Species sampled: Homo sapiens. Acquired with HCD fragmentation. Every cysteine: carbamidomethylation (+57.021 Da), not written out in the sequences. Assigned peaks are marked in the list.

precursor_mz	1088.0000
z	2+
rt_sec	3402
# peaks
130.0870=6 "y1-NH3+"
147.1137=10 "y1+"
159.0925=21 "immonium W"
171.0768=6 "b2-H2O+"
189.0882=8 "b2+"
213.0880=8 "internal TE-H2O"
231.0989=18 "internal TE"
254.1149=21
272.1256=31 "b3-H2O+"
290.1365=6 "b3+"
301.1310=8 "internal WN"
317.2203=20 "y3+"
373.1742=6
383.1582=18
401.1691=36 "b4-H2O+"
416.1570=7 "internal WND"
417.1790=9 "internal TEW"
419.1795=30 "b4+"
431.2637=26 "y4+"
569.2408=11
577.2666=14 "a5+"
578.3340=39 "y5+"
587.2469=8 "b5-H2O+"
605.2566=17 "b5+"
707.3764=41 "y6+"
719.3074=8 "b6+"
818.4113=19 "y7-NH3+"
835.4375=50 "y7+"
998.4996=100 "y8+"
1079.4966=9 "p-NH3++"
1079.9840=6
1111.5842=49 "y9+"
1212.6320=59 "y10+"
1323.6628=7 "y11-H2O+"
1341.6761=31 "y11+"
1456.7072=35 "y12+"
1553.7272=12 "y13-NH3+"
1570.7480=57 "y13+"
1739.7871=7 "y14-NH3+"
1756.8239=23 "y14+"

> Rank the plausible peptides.
STTEWNDETLYQEFNGLK (99%)

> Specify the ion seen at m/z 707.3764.
Peak at m/z 707.3764, assigned y6+: the last 6 residues (EFNGLK), charge 1+.

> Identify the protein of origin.
Chitotriosidase-1 (CHIT1, Q13231), residues 67 to 84.

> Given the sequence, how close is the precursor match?
The calculated m/z comes out at 1087.9975, for an error of +2.3 ppm.

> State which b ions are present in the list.
b2, b3, b4, b5 and b6.